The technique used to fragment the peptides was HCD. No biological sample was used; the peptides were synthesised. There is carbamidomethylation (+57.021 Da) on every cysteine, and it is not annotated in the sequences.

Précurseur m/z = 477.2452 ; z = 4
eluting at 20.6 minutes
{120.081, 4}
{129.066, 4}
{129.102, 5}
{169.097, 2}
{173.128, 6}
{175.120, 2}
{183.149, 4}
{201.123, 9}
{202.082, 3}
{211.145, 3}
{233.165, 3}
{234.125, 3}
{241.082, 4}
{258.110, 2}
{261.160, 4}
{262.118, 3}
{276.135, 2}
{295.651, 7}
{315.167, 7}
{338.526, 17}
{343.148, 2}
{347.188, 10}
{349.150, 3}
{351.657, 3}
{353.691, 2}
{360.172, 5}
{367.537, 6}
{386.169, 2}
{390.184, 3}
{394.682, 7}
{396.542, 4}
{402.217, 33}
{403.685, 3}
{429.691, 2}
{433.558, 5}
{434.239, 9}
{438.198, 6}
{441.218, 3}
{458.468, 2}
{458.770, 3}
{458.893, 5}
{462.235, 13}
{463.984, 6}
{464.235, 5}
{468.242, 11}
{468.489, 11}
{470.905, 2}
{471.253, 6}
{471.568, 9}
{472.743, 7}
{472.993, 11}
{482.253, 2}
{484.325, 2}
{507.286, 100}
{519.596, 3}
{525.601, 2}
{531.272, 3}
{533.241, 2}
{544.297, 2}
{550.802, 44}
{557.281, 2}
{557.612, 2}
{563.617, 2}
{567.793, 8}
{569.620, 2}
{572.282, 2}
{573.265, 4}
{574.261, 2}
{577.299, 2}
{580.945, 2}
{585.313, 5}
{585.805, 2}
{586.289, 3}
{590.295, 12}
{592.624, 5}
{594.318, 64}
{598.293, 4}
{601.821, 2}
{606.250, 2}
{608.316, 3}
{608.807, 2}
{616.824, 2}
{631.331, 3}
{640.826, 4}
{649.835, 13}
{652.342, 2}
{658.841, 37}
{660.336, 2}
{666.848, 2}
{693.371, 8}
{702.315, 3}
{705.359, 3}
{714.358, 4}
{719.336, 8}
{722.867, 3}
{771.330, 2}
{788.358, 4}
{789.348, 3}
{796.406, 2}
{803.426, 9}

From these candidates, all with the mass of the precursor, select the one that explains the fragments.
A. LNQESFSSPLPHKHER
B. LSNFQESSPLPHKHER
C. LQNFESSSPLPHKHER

Candidate B. b and y ions matched to peaks: 13 for A, 21 for B and 13 for C.

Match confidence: 99%
Ions assigned:
- imm. F, 120.081
- a(2), 173.128
- y(1), 175.120
- int(PL-CO), 183.149
- b(2), 201.123
- int(SN), 202.082
- int(PL), 211.145
- int(NF-CO), 234.125
- int(QE), 258.110
- int(NF), 262.118
- int(FQ), 276.135
- b(3), 315.167
- y(8)(3+), 338.526
- int(SNF), 349.150
- y(5)(2+), 353.691
- y(9)(3+), 367.537
- y(6)(2+), 402.217
- a(4), 434.239
- y(3), 441.218
- b(4), 462.235
- parent-H2O(4+), 472.743
- parent-NH3(4+), 472.993
- y(12)(3+), 482.253
- y(8)(2+), 507.286
- y(13)(3+), 531.272
- y(9)(2+), 550.802
- b(5)-H2O, 572.282
- b(5)-NH3, 573.265
- y(10)-H2O(2+), 585.313
- y(10)-NH3(2+), 585.805
- b(5), 590.295
- y(10)(2+), 594.318
- y(15)(3+), 598.293
- y(11)-H2O(2+), 649.835
- y(11)(2+), 658.841
- b(6)-NH3, 702.315
- y(12)-NH3(2+), 714.358
- b(6), 719.336
- y(12)(2+), 722.867
- b(7)-H2O, 788.358
- b(7)-NH3, 789.348
- y(13)(2+), 796.406
- y(6), 803.426